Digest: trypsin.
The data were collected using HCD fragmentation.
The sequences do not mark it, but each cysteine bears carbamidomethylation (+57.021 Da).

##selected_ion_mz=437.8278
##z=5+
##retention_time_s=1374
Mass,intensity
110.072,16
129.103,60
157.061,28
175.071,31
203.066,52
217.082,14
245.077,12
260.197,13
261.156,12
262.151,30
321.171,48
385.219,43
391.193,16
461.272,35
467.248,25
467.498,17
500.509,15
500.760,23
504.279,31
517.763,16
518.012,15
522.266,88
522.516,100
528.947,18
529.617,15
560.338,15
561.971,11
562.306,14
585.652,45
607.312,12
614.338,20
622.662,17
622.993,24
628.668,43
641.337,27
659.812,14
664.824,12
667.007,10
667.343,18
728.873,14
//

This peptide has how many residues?
Residue count: 19.

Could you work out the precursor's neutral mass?
Multiplying (m/z − 1.00728) by 5 gives a neutral mass of 2184.103 Da.

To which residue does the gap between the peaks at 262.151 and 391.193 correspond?
Measured gap 129.042 versus residue mass 129.043: a match to glutamate (E).

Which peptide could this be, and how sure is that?
VSDEAVKKDSELDKHLESR
ID confidence: 0.99

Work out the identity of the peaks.
Imm-H: 110.072
y(2): 262.151
y(5)^2: 321.171
y(6)^2: 385.219
y(3): 391.193
y(4): 504.279
y(13)^3: 528.947
y(14)^3: 561.971
y(14)^3+i: 562.306
y(15)^3: 585.652
y(10)^2: 607.312
y(16)^3: 628.668
y(5): 641.337
y(11)^2: 664.824
y(17)^3: 667.007
y(17)^3+i: 667.343
y(12)^2: 728.873

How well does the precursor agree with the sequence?
Calculated m/z 437.8277 implies an error of +0.2 ppm.

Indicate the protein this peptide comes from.
Protein phosphatase 1B (PPM1B, O75688), residues 301 to 319.

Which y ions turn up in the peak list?
y2, y3, y4, y5, y6, y10, y11, y12, y13, y14, y15, y16 and y17.